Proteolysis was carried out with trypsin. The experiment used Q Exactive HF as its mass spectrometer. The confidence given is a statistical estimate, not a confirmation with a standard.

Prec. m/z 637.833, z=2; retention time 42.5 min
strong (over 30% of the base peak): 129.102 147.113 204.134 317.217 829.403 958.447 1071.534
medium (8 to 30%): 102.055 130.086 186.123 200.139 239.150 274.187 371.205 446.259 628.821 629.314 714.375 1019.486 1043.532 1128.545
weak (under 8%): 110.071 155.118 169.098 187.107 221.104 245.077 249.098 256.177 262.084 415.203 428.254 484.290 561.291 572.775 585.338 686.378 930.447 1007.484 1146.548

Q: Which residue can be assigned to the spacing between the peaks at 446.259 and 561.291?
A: The difference is 115.032, which corresponds to aspartate (D), residue mass 115.027.

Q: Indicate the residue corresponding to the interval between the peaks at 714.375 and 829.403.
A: A residue mass of 115.027, that of aspartate (D), matches the observed gap of 115.028.

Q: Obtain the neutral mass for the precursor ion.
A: Mass (neutral) 1273.651 Da, computed as (m/z − 1.00728) × 2.

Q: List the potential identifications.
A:
1. VRDLTEDELGK (confident)

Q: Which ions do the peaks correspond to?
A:
  102.055 imm(E)
  129.102 y1-H2O
  130.086 y1-NH3
  147.113 y1
  186.123 y2-H2O
  187.107 y2-NH3
  204.134 y2
  239.150 b2-NH3
  245.077 internal ED
  256.177 b2
  317.217 y3
  371.205 b3
  415.203 b7++
  428.254 y4-H2O
  446.259 y4
  484.290 b4
  561.291 y5
  585.338 b5
  628.821 precursor-H2O++
  629.314 precursor-NH3++
  686.378 a6
  714.375 b6
  829.403 b7
  930.447 a8
  958.447 b8
  1019.486 y9
  1043.532 a9
  1071.534 b9
  1128.545 b10

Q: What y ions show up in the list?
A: y1, y2, y3, y4, y5 and y9.

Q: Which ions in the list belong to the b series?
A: b2, b3, b4, b5, b6, b7, b8, b9 and b10.

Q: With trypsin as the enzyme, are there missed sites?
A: Count: 1. Location: after R2.

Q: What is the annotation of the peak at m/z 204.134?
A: The annotation at m/z 204.134 is y2, which stands for the last 2 residues (GK), charge 1+.